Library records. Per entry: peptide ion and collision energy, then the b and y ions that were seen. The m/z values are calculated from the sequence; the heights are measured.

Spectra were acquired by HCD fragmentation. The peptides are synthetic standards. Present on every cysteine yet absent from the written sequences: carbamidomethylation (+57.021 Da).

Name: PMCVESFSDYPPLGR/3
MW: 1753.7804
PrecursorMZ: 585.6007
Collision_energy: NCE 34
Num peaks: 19
175.119 9 y(1)
221.642 6 y(4)++
229.101 5 b(2)
232.140 3 y(2)
270.169 35 y(5)++
345.224 5 y(3)
351.700 2 y(6)++
389.131 20 b(3)
442.277 61 y(4)
488.200 12 b(4)
539.330 100 y(5)
617.242 14 b(5)
702.393 20 y(6)
704.274 12 b(6)
817.420 9 y(7)
851.343 2 b(7)
904.452 10 y(8)
938.375 1 b(8)
1053.402 12 b(9)

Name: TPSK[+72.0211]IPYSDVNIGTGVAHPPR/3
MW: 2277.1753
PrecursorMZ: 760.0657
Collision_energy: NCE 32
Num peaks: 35
175.119 30 y(1)
199.108 16 b(2)
272.172 45 y(2)
286.140 4 b(3)
289.164 7 y(5)++
367.209 31 y(7)++
369.224 100 y(3)
417.733 1 y(8)++
430.232 9 b(7)++
446.243 13 y(9)++
486.256 56 b(4)
506.283 24 y(4)
577.320 8 y(5)
580.795 2 b(10)++
599.340 88 b(5)
666.855 9 y(13)++
696.393 1 b(6)
710.371 7 y(14)++
733.410 22 y(7)
773.393 10 b(14)++
834.458 5 y(8)
840.429 90 y(16)++
891.480 75 y(9)
896.971 9 y(17)++
946.488 5 b(8)
1004.564 19 y(10)
1052.539 3 b(20)++
1061.515 18 b(9)
1118.607 37 y(11)
1160.583 20 b(10)
1217.675 1 y(12)
1274.626 10 b(11)
1419.734 13 y(14)
1444.732 1 b(13)
1679.850 1 y(16)

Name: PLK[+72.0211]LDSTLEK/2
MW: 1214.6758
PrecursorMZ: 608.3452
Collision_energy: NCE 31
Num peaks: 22
147.113 83 y(1)
211.144 63 b(2)
276.155 36 y(2)
289.163 1 y(5)++
363.705 1 b(6)++
389.239 5 y(3)
411.260 99 b(3)
470.771 1 b(8)++
490.287 9 y(4)
503.277 15 y(8)++
524.344 14 b(4)
559.819 26 y(9)++
577.319 34 y(5)
639.371 24 b(5)
692.346 48 y(6)
726.403 7 b(6)
805.430 82 y(7)
827.451 8 b(7)
940.535 3 b(8)
1005.546 100 y(8)
1069.578 3 b(9)
1118.630 36 y(9)

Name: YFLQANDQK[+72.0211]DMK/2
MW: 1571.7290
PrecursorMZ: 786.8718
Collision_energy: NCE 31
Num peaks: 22
147.113 14 y(1)
278.153 33 y(2)
311.139 100 b(2)
393.180 19 y(3)
424.223 19 b(3)
475.716 6 y(7)++
511.235 1 y(8)++
552.282 4 b(4)
575.264 1 y(9)++
593.296 14 y(4)
623.319 3 b(5)
648.299 1 b(10)++
705.340 5 y(11)++
721.355 12 y(5)
836.382 12 y(6)
852.389 1 b(7)
950.425 49 y(7)
1021.462 51 y(8)
1149.521 21 y(9)
1180.563 4 b(9)
1262.604 17 y(10)
1409.673 1 y(11)

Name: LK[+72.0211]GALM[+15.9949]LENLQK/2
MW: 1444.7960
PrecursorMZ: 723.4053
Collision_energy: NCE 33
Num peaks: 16
147.113 32 y(1)
275.171 18 y(2)
314.207 72 b(2)
371.229 43 b(3)
388.255 13 y(3)
442.266 21 b(4)
502.298 29 y(4)
631.341 22 y(5)
666.863 14 y(11)++
702.385 6 b(6)
744.425 33 y(6)
891.460 35 y(7)
1004.544 22 y(8)
1058.555 25 b(9)
1075.582 15 y(9)
1132.603 100 y(10)

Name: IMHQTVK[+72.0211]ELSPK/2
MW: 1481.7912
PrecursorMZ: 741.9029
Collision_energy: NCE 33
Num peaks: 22
147.113 19 y(1)
244.166 100 y(2)
245.132 4 b(2)
331.198 42 y(3)
382.191 63 b(3)
444.282 16 y(4)
510.249 15 b(4)
520.266 3 b(8)++
573.324 14 y(5)
611.297 7 b(5)
619.841 95 y(10)++
685.361 16 y(11)++
710.365 16 b(6)
773.440 21 y(6)
872.509 18 y(7)
910.482 15 b(7)
973.556 74 y(8)
1039.524 24 b(8)
1101.615 63 y(9)
1152.608 8 b(9)
1238.674 25 y(10)
1239.640 22 b(10)

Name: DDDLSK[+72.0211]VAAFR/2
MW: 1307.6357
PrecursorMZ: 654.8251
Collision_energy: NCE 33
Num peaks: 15
175.119 42 y(1)
231.061 35 b(2)
322.187 13 y(2)
346.088 68 b(3)
382.227 3 y(6)++
393.224 21 y(3)
459.172 3 b(4)
464.262 53 y(4)
546.204 2 b(5)
563.330 56 y(5)
746.320 2 b(6)
763.446 41 y(6)
850.478 100 y(7)
963.562 12 y(8)
1078.589 11 y(9)

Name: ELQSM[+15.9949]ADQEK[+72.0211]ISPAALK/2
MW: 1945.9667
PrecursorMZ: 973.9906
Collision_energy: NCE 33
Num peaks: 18
147.113 21 y(1)
243.134 7 b(2)
260.197 22 y(2)
331.234 22 y(3)
371.193 14 b(3)
402.271 7 y(4)
458.225 14 b(4)
499.324 81 y(5)
586.356 100 y(6)
676.297 2 b(6)
699.440 26 y(7)
791.324 2 b(7)
899.556 20 y(8)
1028.599 15 y(9)
1156.657 7 y(10)
1248.541 2 b(10)
1271.684 13 y(11)
1342.721 19 y(12)

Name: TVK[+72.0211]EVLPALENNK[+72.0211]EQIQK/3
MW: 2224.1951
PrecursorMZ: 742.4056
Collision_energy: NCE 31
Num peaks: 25
138.089 2 y(2)++
147.113 100 y(1)
201.123 40 b(2)
275.171 79 y(2)
371.721 2 b(6)++
388.255 34 y(3)
401.239 54 b(3)
420.247 20 b(7)++
455.766 9 b(8)++
480.261 8 y(7)++
516.314 55 y(4)
530.282 69 b(4)
537.283 6 y(8)++
629.350 96 b(5)
645.357 69 y(5)
658.346 5 y(10)++
845.473 43 y(6)
910.524 47 b(8)
959.516 44 y(7)
1023.608 3 b(9)
1062.581 9 y(17)++
1073.559 81 y(8)
1202.601 24 y(9)
1315.685 8 y(10)
1483.775 8 y(12)

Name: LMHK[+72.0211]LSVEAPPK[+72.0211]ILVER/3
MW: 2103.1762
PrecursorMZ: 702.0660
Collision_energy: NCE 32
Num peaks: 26
175.119 32 y(1)
245.132 2 b(2)
304.162 5 y(2)
382.191 4 b(3)
391.715 3 b(6)++
403.230 7 y(3)
463.787 29 y(7)++
512.313 100 y(8)++
516.314 12 y(4)
541.289 3 b(9)++
547.832 2 y(9)++
582.307 6 b(4)
612.353 4 y(10)++
629.398 16 y(5)
638.342 4 b(11)++
695.391 8 b(5)
705.404 1 y(12)++
738.400 4 b(12)++
782.423 11 b(6)
829.514 9 y(6)
881.491 6 b(7)
926.567 27 y(7)
1010.534 13 b(8)
1023.620 41 y(8)
1081.571 19 b(9)
1094.657 4 y(9)

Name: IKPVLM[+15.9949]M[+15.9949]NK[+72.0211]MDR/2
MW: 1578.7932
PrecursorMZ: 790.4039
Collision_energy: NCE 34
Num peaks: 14
175.119 100 y(1)
242.186 16 b(2)
290.146 11 y(2)
421.186 16 y(3)
571.754 11 y(8)++
621.288 28 y(9)++
621.302 28 y(4)
669.814 83 y(10)++
733.862 9 y(11)++
735.345 28 y(5)
882.381 22 y(6)
1029.416 15 y(7)
1142.500 33 y(8)
1338.621 35 y(10)

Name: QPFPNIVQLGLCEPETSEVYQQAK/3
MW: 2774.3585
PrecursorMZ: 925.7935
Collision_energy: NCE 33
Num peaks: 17
147.113 37 y(1)
218.150 20 y(2)
346.208 16 y(3)
474.267 33 y(4)
637.330 46 y(5)
640.312 18 y(11)++
697.367 18 b(6)
736.399 15 y(6)
796.435 37 b(7)
865.441 16 y(7)
924.494 45 b(8)
926.443 54 y(16)++
952.473 15 y(8)
1053.521 42 y(9)
1094.599 33 b(10)
1207.683 15 b(11)
1279.616 100 y(11)

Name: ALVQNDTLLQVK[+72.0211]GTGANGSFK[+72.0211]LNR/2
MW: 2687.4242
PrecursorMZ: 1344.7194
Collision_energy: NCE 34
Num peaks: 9
175.119 47 y(1)
185.128 28 b(2)
402.246 26 y(3)
412.255 16 b(4)
1135.585 45 y(10)
1293.655 100 y(12)
1493.771 64 y(13)
1592.839 44 y(14)
1720.898 22 y(15)